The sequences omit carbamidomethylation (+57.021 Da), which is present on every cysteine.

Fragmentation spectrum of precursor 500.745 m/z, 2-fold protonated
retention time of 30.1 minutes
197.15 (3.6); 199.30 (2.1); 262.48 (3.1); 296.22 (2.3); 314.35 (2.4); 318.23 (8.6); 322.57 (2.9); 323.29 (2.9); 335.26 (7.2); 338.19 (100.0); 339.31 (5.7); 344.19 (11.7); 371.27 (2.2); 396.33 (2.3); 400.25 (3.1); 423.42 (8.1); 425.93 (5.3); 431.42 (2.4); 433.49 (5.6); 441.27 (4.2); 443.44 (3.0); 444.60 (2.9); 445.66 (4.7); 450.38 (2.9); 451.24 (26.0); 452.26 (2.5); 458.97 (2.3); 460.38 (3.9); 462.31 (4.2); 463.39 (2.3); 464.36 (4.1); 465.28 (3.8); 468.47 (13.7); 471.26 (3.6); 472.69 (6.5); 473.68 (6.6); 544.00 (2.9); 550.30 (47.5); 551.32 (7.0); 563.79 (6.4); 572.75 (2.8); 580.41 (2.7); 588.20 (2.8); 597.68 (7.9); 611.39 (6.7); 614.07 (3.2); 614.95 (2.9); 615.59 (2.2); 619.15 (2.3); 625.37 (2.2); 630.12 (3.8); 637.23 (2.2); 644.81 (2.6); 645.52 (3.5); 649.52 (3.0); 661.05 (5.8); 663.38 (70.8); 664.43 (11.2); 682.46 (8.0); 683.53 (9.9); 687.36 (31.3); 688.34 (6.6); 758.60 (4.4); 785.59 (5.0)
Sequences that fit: no peptide assigned

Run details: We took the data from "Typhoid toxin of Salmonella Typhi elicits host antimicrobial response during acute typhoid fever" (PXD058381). Taxonomy: Homo sapiens. Sample details: material: blood plasma, immunodepleted of 14 abundant proteins. Enzyme used for proteolysis: trypsin. MS instrument: LTQ Orbitrap Elite | fragmentation: CID. Fragment m/z values are accurate only to about 0.5.